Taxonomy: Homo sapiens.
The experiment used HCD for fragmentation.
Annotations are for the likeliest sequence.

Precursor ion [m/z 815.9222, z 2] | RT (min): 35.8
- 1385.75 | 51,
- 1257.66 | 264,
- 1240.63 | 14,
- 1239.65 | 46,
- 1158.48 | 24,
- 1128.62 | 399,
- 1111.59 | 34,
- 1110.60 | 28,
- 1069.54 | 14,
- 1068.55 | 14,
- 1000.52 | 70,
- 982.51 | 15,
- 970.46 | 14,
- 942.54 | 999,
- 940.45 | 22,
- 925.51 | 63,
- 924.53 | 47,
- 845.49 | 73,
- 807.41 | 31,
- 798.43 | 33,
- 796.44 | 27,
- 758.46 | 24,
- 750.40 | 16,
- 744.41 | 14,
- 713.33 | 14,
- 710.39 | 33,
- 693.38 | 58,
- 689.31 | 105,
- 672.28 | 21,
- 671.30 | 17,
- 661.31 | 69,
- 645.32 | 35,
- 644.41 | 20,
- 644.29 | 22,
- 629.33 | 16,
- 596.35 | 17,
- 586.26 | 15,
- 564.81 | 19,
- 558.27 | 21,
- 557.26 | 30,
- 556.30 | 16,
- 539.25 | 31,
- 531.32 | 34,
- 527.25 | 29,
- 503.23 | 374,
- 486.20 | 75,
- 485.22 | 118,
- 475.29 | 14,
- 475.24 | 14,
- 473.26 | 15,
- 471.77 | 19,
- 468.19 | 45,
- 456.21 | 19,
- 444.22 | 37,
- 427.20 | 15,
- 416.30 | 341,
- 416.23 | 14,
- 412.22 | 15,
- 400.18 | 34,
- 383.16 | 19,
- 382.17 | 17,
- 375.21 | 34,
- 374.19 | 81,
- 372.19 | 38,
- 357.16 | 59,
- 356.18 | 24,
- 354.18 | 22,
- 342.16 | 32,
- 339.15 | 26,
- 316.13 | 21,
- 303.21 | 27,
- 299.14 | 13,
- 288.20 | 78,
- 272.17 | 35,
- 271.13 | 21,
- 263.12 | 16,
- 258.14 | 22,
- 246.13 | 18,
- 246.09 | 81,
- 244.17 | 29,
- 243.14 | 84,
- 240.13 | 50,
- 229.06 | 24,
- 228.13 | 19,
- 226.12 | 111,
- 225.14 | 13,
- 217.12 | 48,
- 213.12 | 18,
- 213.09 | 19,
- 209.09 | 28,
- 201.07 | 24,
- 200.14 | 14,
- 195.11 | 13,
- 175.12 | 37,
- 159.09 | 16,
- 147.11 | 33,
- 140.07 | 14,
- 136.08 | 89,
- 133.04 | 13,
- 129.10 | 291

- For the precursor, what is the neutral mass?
  The m/z less the proton mass (1.00728), all multiplied by 2, is 1629.830 Da.

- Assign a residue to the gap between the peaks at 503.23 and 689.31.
  That is a gap of 186.08, so it matches tryptophan (W) (residue mass 186.08).

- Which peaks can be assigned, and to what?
  147.11 → y1 +K
303.21 → y2 +R
416.30 → y3 +L
531.32 → y4 +D
644.41 → y5 +L
758.46 → y6 +N
845.49 → y7 +S
942.54 → y8 +P
471.77 → y8++
1128.62 → y9 +W
564.81 → y9++
1257.66 → y10 +E
629.33 → y10++
1385.75 → y11 +K
693.38 → y11++
750.40 → y12++ +N
246.09 → b2 +MN
374.19 → b3 +K
503.23 → b4 +E
689.31 → b5 +W
129.10 → y1-H2O
924.53 → y8-H2O
925.51 → y8-NH3
1110.60 → y9-H2O
1111.59 → y9-NH3
556.30 → y9-NH3++
1239.65 → y10-H2O
1240.63 → y10-NH3
229.06 → b2-NH3
356.18 → b3-H2O
357.16 → b3-NH3
485.22 → b4-H2O
486.20 → b4-NH3
671.30 → b5-H2O
672.28 → b5-NH3
475.24 → a4
661.31 → a5
807.41 → p-NH3++
200.14 → NL-CO internal
228.13 → NL internal
240.13 → KE-H2O internal
243.14 → NK internal
258.14 → KE internal
299.14 → PSN internal
316.13 → EW internal
354.18 → NKE-H2O internal
372.19 → NKE internal
412.22 → PSNL internal
444.22 → KEW internal
527.25 → PSNLD internal
558.27 → NKEW internal
159.09 → imm(W)

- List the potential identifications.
  MNKEWPSNLDLRK
Probability correct: 99%

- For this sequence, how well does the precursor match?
  Compared with the calculated m/z (815.9221), the error amounts to +0.1 ppm.

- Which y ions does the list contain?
  y1, y2, y3, y4, y5, y6, y7, y8, y9, y10, y11 and y12.